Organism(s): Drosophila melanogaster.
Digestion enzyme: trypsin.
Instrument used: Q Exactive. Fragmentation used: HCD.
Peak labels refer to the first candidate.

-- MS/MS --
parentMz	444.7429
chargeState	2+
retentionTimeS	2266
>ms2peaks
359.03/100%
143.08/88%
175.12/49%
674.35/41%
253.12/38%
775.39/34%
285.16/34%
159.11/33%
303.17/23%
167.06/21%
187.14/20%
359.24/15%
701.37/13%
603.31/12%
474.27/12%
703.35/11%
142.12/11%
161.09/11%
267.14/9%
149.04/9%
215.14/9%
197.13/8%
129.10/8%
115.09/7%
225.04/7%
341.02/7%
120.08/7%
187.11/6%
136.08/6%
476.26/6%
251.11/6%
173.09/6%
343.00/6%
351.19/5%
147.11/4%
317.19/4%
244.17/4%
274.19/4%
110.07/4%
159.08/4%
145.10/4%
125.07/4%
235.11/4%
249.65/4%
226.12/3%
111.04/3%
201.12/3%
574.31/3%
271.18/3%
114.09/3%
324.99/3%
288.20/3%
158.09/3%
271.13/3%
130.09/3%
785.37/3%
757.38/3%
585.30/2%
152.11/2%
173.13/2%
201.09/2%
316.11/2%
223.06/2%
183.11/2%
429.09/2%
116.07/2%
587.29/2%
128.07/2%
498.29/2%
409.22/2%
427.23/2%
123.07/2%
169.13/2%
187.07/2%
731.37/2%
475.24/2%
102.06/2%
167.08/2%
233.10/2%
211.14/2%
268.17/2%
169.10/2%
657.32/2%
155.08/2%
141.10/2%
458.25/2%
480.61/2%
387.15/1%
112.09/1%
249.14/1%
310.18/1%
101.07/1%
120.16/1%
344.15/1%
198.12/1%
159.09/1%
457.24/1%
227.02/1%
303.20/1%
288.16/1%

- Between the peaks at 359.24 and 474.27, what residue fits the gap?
  The gap comes to 115.03. The residue that fits is aspartate (D), residue mass 115.03.

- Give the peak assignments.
  y1 (175.12) | y6 (674.35) | y7 (775.39) | a2 (187.14) | y3 (359.24) | y5 (603.31) | y4 (474.27) | b2 (215.14) | b2-H2O (197.13) | y2-NH3 (271.18) | y2 (288.20) | y1-NH3 (158.09) | y7-H2O (757.38) | y5-H2O (585.30) | internal AED (316.11) | imm E (102.06) | b3-H2O (268.17) | y6-NH3 (657.32) | internal AEDA (387.15) | imm R-NH3 (112.09) | y4-NH3 (457.24)

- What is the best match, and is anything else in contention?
  ITAEDALR
Estimated confidence: 99%

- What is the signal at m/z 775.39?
  Assignment for m/z 775.39: y7, i.e. the last 7 residues (TAEDALR), charge 1+.